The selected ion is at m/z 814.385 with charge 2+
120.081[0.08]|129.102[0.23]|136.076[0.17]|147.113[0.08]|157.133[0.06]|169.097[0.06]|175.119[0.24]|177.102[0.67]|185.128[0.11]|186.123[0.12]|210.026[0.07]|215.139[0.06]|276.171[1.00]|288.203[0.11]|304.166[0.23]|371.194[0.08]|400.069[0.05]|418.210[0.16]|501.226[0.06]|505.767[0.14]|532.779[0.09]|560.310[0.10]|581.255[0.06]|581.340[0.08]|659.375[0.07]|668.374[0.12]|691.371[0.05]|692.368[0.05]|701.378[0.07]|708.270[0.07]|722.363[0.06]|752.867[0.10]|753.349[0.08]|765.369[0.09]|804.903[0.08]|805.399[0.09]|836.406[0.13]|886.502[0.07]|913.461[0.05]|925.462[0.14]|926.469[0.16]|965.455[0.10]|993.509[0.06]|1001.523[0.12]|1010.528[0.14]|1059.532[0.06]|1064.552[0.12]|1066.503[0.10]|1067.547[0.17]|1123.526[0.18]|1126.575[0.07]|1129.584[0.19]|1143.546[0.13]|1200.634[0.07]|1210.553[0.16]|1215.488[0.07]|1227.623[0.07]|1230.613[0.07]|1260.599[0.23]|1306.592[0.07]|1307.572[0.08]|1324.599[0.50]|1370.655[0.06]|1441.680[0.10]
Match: (cam)-FVNSGTEAC(cam)M(ox)AVLR
Posterior probability: 0.65
Alternative assignments: nothing close
Observed mass: 1626.755 Da
Annotation: 120.081 -> imm(F), 175.119 -> y1, 177.102 -> a1, 276.171 -> a2, 288.203 -> y2, 304.166 -> b2, 418.210 -> b3, 701.378 -> y6-CH4SO, 765.369 -> y6, 836.406 -> y7, 965.455 -> y8, 1059.532 -> y10-CH4SO, 1066.503 -> y9, 1123.526 -> y10, 1210.553 -> y11, 1260.599 -> y12-CH4SO, 1306.592 -> y12-H2O, 1307.572 -> y12-NH3, 1324.599 -> y12

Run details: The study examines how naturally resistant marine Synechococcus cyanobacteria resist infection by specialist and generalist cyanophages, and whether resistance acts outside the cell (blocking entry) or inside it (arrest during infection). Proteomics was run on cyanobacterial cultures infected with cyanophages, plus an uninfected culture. Sample conditions: organism: Synechococcus; treatment: cyanophage infection. Proteins were subjected to digestion with trypsin. Fragmentation: HCD; instrument: Q Exactive.